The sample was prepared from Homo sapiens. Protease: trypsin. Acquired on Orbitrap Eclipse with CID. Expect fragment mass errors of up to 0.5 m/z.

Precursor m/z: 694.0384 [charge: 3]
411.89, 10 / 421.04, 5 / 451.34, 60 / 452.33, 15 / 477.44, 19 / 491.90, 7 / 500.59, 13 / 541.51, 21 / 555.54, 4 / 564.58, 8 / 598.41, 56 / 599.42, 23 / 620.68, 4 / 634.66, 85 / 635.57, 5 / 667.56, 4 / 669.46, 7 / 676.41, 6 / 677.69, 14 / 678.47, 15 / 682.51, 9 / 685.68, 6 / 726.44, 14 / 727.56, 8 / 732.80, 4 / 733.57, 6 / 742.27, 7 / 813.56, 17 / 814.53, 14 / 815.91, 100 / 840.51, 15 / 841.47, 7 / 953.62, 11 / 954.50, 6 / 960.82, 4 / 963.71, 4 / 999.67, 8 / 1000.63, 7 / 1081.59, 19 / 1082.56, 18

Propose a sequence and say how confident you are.
[+304.2071]-TGETM[+15.9949]IQWSQFK[+304.2071] (confidence 99%)

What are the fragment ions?
m/z 451.34: y1
m/z 452.33: y1 isotope
m/z 477.44: b6++
m/z 500.59: y5++
m/z 541.51: b7++
m/z 555.54: y6-H2O++
m/z 598.41: y2
m/z 599.42: y2 isotope
m/z 634.66: b8++
m/z 677.69: b9++
m/z 726.44: y3
m/z 727.56: y3 isotope
m/z 813.56: y4
m/z 840.51: b5
m/z 841.47: b5 isotope
m/z 953.62: b6
m/z 954.50: b6 isotope
m/z 999.67: y5
m/z 1081.59: b7

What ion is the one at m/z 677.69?
m/z 677.69 is due to b9++, that is, the first 9 residues (TGETMIQWS), charge 2+.

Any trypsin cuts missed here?
It has none.

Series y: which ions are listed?
y1, y2, y3, y4 and y5.